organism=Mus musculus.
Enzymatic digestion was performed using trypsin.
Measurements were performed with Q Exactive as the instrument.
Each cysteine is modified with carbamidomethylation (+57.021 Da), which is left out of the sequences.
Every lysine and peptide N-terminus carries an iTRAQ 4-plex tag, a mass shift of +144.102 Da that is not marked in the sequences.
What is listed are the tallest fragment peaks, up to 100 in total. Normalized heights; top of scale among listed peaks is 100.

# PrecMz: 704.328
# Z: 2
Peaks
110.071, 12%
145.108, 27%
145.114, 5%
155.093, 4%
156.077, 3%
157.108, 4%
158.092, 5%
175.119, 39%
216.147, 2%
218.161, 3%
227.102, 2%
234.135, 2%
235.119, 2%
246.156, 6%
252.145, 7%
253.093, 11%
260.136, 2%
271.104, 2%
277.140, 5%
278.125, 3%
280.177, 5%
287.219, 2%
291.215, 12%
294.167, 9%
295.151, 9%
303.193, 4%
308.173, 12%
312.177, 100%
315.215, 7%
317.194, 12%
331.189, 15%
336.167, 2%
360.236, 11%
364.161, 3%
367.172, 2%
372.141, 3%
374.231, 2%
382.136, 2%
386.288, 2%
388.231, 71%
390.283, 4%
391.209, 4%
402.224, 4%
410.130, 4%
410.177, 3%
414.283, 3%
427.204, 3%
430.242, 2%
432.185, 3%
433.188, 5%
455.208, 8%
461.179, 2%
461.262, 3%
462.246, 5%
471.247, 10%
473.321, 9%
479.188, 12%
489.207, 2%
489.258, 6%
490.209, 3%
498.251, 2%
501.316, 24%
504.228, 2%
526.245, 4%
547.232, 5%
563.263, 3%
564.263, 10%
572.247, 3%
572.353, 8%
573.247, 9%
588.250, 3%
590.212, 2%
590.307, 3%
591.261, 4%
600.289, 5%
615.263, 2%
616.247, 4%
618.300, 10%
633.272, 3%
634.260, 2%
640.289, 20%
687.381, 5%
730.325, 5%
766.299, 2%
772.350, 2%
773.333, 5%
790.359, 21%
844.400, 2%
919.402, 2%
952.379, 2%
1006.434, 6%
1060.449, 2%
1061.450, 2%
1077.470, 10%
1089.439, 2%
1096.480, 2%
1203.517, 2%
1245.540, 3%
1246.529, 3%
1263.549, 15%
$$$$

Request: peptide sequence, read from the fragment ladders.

Charge 2+ and m/z 704.328 put the neutral mass of the precursor at 1406.641 Da.

From the C-terminus, the y series, with water plus one proton (19.018) as its origin:
y1 175.119: +156.101 = R
y2 312.177: +137.058 = H
y3 427.204: +115.027 = D
y4 564.263: +137.059 = H
y6 790.359: +226.096 = a gap consistent with E + P
y7 919.402: +129.043 = E
y8 1006.434: +87.032 = S
y9 1077.470: +71.036 = A
From: last y ion; to: whole peptide (MH+); difference: 330.18 = W with the terminal +144.10

b series | from N-terminus | start H+ (1.007):
b1 331.189: +330.182 = W with the terminal +144.10
b2 402.224: +71.035 = A
b3 489.258: +87.034 = S
b4 618.300: +129.042 = E
b6 844.400: +226.100 = a gap consistent with E + P
b8 1096.480: +252.080 = a gap consistent with D + H
(MH+ - H2O) less the final b ion: 293.16 = a gap consistent with H + R

Reading, N- to C-terminus: WASE[gap 226.100]HDHR (unresolved stretches are given as masses).

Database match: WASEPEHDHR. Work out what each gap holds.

- PE: calculated 226.095, observed 226.100
The peptide's calculated mass is 1406.645 Da.

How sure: very strong
Peak identities:
175.119,y1
312.177,y2
427.204,y3
564.263,y4
790.359,y6
919.402,y7
1006.434,y8
1077.470,y9
331.189,b1
402.224,b2
489.258,b3
618.300,b4
844.400,b6
1096.480,b8
157.108,y1-H2O
158.092,y1-NH3
294.167,y2-H2O
295.151,y2-NH3
410.177,y3-NH3
547.232,y4-NH3
772.350,y6-H2O
773.333,y6-NH3
1060.449,y9-NH3
471.247,b3-H2O
600.289,b4-H2O
303.193,a1
374.231,a2
461.262,a3
590.307,a4
364.161,internal PEH
382.136,internal EHD
479.188,internal PEHD
616.247,internal PEHDH
110.071,H immonium
145.108,intact tag
1061.450,y9-NH3 isotope